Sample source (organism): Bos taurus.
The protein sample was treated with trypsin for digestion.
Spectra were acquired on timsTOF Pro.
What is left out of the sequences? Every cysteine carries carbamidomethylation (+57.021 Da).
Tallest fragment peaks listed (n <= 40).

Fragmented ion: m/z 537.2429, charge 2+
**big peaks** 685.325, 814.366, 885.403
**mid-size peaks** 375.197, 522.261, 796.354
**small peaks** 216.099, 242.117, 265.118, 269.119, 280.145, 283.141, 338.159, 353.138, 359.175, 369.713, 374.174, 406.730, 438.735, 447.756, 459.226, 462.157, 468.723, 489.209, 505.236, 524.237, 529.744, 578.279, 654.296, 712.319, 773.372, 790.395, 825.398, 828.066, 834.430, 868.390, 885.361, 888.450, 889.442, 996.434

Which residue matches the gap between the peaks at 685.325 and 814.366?
The observed gap, 129.041, agrees with the residue mass of glutamate (E), 129.043.

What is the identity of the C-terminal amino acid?
Arginine [R].

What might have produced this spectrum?
STAEYFAER (very high)

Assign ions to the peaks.
375.197: y3
505.236: y4-NH3
522.261: y4
685.325: y5
796.354: y6-H2O
814.366: y6
885.403: y7

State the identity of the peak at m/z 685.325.
m/z 685.325 = y5; the last 5 residues (YFAER), charge 1+.

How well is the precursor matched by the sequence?
Since the calculated m/z is 537.2485, the error works out to -10.5 ppm.

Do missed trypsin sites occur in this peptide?
None.

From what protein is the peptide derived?
Annexin A6 (ANXA6, P79134), residues 251 to 259.